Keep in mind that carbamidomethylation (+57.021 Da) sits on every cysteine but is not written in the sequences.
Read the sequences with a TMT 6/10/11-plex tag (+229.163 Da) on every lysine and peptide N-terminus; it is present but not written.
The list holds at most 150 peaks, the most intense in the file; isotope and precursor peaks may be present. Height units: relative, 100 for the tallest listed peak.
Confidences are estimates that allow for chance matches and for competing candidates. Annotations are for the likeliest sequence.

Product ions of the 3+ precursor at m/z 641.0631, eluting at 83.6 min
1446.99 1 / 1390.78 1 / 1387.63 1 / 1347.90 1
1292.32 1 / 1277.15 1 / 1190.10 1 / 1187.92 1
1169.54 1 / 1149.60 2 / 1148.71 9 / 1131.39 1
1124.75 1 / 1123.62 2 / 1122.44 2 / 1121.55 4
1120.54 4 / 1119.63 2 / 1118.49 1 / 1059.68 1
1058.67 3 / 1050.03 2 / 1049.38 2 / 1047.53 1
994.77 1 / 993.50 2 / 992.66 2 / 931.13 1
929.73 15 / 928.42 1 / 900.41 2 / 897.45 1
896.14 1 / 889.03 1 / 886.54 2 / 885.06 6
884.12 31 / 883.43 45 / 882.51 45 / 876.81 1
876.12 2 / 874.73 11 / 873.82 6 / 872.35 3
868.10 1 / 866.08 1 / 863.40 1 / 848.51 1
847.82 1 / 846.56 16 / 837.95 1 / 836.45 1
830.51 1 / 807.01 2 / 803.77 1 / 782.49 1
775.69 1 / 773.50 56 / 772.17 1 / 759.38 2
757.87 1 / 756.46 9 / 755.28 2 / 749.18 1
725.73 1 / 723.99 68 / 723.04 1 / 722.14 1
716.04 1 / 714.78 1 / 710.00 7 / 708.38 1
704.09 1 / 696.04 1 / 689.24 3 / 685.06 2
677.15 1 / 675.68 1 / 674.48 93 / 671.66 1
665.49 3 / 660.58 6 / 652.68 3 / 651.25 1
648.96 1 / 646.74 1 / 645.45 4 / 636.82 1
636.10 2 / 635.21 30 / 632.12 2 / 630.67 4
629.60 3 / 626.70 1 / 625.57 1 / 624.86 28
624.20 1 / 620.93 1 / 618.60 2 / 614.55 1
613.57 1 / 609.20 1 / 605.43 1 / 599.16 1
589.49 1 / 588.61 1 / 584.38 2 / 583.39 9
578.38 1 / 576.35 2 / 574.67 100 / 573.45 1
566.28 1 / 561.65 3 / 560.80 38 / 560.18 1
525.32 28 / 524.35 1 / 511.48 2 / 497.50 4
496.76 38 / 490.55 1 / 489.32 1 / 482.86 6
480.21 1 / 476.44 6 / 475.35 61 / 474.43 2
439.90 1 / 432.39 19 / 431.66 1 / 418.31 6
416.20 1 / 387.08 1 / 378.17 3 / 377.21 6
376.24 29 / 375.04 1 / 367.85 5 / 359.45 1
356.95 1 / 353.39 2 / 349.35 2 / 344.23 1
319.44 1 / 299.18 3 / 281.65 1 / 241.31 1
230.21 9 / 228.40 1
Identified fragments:
376.24	y1 +K
475.35	y2 +V
645.45	y4 +AV
929.73	y7 +GVQ
1058.67	y8 +E
367.85	b2++ +FK
432.39	b3++ +E
992.66	b4 +E
496.76	b4++
525.32	b5++ +G
1148.71	b6 +V
674.48	b8++ +QA
723.99	b9++ +V
756.46	y5-NH3
846.56	b3-NH3
665.49	b8-H2O++
574.67	b6++ or y3
773.50	y5 or b10++
635.21	parent-H2O+++
476.44	y2 isotope
993.50	b4 isotope
1059.68	y8 isotope
1149.60	b6 isotope
Possible sequences:
1) FKEEGVQAVVK (prob. 99%)
Mods: only the fixed ones | Molecular formula: C80[13C]12H152N17[15N]3O23

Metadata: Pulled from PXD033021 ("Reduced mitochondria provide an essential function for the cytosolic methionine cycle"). Species: Paratrimastix pyriformis. Sample details: material: cells; tmt channels: differential centrifugation subcellular fractions (LOPIT). The protease used was trypsin. The measurements used Orbitrap Fusion as the mass spectrometer and CID for fragmentation. Fragments were measured at unit resolution, so match them within 0.5 m/z.